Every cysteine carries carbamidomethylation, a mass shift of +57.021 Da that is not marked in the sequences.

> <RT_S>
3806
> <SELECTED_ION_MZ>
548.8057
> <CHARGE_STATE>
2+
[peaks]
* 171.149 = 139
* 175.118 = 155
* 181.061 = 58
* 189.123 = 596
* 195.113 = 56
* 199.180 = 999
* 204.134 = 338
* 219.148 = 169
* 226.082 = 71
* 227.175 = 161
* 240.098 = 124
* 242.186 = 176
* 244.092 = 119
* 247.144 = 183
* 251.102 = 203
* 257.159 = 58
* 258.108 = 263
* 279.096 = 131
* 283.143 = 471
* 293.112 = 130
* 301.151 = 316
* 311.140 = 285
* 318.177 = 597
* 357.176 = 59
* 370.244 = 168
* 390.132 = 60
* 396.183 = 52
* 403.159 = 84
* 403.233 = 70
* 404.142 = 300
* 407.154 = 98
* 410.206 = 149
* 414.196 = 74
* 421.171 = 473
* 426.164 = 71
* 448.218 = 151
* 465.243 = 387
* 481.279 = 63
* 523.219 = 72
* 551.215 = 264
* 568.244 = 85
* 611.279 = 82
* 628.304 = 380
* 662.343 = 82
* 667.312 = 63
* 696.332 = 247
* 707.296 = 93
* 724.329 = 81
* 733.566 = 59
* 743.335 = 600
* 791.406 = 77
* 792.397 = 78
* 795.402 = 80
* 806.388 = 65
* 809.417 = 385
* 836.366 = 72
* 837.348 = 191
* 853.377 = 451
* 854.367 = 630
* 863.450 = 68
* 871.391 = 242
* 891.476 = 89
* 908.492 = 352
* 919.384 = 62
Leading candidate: LKQEYFVVA
Estimated probability: 0.98
Modifications: none; Formula: C53H81N11O14; Calculated mass: 1095.5964 Da; Share of listed intensity explained: 15%; Bonds covered: 5 of 8; Peptide ends: one end was not made by the enzyme; Residues whose order the peaks leave open: L1-K2, E4-Y5, V8-A9
Labelled peaks:
- 189.123: y2+
- 242.186: b2+
- 370.244: b3+
- 481.279: b4-H2O+
- 662.343: b5+
- 791.406: b6-H2O+
- 792.397: b6-NH3+
- 809.417: b6+
- 908.492: b7+

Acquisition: The proteins were cleaved with trypsin. The mass spectrometer used for acquisition was Q Exactive.